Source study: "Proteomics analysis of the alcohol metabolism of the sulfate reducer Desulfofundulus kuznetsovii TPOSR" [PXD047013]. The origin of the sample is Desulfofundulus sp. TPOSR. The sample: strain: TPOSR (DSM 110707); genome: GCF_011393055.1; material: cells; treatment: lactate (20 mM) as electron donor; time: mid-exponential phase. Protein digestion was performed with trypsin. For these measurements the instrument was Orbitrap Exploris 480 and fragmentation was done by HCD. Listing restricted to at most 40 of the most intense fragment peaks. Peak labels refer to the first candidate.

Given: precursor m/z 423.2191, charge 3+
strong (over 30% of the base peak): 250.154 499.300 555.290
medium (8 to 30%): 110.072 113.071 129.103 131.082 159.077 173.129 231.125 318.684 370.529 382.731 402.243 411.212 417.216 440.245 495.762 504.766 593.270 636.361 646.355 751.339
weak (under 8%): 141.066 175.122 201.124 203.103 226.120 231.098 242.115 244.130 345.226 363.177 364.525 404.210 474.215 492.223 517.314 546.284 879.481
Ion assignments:
m/z 175.122: y(1) +R
m/z 345.226: y(3) +VA
m/z 402.243: y(4) +G
m/z 499.300: y(5) +P
m/z 250.154: y(5)²⁺
m/z 636.361: y(6) +H
m/z 318.684: y(6)²⁺
m/z 382.731: y(7)²⁺ +K
m/z 879.481: y(8) +D
m/z 440.245: y(8)²⁺
m/z 504.766: y(9)²⁺ +E
m/z 555.290: y(10)²⁺ +T
m/z 370.529: y(10)³⁺
m/z 404.210: y(11)³⁺ +T
m/z 159.077: b(2) +GT
m/z 495.762: y(9)-H2O²⁺
m/z 546.284: y(10)-H2O²⁺
m/z 141.066: b(2)-H2O
m/z 242.115: b(3)-H2O
m/z 751.339: b(7)-H2O
m/z 131.082: a(2)
m/z 417.216: precursor-H2O³⁺
m/z 203.103: int. TT
m/z 231.098: int. TE
m/z 244.130: int. DK
m/z 110.072: Imm-H
Rank 1: GTTEDKHPGVAR
P(correct): 0.99
Calculated monoisotopic mass: 1266.6317 Da
Intensity explained: 75%
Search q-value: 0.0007
From protein: sulfate adenylyltransferase (SAMN02745219_03055, A0A1M6L4S9)
Neutral mass: 1266.635 Da
Peptide ends: one end was not made by the enzyme
Order not fixed by the main ion series: V10-A11